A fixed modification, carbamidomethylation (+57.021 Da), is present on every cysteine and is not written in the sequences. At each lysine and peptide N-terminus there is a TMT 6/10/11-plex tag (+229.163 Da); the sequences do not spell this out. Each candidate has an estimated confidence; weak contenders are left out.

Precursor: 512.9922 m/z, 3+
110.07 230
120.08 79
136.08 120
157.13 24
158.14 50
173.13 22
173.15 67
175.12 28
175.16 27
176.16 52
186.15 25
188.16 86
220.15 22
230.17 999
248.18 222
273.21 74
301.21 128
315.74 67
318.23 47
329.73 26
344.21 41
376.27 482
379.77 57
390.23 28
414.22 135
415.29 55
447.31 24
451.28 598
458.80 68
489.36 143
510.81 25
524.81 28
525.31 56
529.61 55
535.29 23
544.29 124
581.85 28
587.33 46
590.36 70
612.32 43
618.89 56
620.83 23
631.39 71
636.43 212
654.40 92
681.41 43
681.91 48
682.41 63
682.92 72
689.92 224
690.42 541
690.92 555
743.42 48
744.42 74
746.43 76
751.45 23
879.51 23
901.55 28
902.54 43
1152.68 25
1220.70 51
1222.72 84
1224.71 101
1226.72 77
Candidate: AKQDFLK
Assignment confidence: high
Runners-up: none
Modifications: only the fixed ones
Share of listed intensity explained: 40%
Protein: AMP deaminase 2 (Ampd2, Q9DBT5)
Protein positions: 126-132
Species: Mus musculus
Neutral mass: 1535.955 Da
What each peak is:
* 230.17 = tag ion
* 451.28 = b4(2+)
* 376.27 = y1
* 636.43 = y3
* 489.36 = y2
* 301.21 = b1
* 120.08 = immonium F
* 273.21 = a1
* 618.89 = y6(2+)
* 901.55 = b4
* 524.81 = b5(2+)
* 329.73 = b2(2+)
* 879.51 = y5
* 751.45 = y4

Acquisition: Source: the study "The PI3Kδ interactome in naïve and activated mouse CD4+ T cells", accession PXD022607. Origin (species): Mus musculus. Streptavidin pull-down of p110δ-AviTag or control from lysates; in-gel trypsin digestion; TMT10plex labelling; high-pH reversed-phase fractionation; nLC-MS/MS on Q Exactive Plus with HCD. Sample details: material: CD4+ T cell blasts; extract: streptavidin affinity purification; mixed: p110δ-AviTag vs control pull-down, unstimulated vs TCR-stimulated. The proteins underwent trypsin digestion. Fragmentation by HCD; spectra measured on Q Exactive Plus.